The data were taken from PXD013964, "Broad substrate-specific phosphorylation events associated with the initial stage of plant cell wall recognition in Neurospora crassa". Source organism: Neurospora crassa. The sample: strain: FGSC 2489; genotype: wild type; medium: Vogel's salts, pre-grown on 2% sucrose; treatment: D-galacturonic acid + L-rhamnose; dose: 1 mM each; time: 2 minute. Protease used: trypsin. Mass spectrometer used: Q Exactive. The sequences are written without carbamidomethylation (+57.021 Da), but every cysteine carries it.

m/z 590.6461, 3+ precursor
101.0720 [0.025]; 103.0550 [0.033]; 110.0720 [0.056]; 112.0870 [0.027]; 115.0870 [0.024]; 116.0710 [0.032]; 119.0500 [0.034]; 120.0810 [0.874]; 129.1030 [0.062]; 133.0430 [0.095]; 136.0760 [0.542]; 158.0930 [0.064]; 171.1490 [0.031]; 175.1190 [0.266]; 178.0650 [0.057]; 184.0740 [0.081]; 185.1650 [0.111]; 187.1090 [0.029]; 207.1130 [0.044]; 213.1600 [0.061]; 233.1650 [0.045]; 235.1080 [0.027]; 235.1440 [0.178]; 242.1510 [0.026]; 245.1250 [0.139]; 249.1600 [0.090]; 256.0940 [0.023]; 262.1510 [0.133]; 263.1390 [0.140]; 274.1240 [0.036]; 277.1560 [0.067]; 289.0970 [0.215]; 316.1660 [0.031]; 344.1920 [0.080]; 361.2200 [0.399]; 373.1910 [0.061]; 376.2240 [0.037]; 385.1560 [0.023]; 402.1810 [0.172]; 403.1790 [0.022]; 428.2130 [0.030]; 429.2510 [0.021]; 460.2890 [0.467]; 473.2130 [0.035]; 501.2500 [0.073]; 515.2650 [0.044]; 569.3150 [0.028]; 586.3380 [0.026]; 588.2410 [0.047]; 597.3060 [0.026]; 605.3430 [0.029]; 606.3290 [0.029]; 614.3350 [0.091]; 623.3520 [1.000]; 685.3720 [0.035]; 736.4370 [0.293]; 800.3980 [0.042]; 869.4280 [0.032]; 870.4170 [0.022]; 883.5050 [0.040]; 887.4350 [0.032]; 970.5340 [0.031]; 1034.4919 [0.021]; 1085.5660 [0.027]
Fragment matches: 175.1190: y(1)+ +R | 262.1510: y(2)+ +S | 361.2200: y(3)+ +V | 460.2890: y(4)+ +V | 623.3520: y(5)+ +Y | 736.4370: y(6)+ +I | 883.5050: y(7)+ +F | 970.5340: y(8)+ +S | 1085.5660: y(9)+ +D | 213.1600: b(2)+ +VL | 373.1910: b(3)+ +C | 501.2500: b(4)+ +Q | 614.3350: b(5)+ +L | 685.3720: b(6)+ +A | 800.3980: b(7)+ +D | 887.4350: b(8)+ +S | 1034.4919: b(9)+ +F | 158.0930: y(1)-NH3+ | 245.1250: y(2)-NH3+ | 344.1920: y(3)-NH3+ | 605.3430: y(5)-H2O+ | 606.3290: y(5)-NH3+ | 597.3060: b(5)-NH3+ | 869.4280: b(8)-H2O+ | 185.1650: a(2)+ | 586.3380: a(5)+ | 187.1090: internal VS | 207.1130: internal SF-CO | 235.1080: internal SF | 235.1440: internal YV-CO | 242.1510: internal QL | 249.1600: internal IY-CO | 263.1390: internal YV | 274.1240: internal LC | 277.1560: internal IY | 289.0970: internal CQ | 376.2240: internal IYV | 402.1810: internal LCQ | 428.2130: internal QLAD | 515.2650: internal LCQL | 101.0720: imm(Q) | 112.0870: imm(R-NH3) | 120.0810: imm(F) | 133.0430: imm(C(cam)) | 136.0760: imm(Y)
Possible peptides:
  VLCQLADSFIYVVSR - firm, 99%
PTMs: only the fixed ones; Formula: C80H128N20O23S; Precursor error: -1.0 ppm; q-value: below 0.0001; From protein: Tryptophan synthase (trp-3, P13228); Organism: Neurospora crassa; Residues whose order the peaks leave open: V1-L2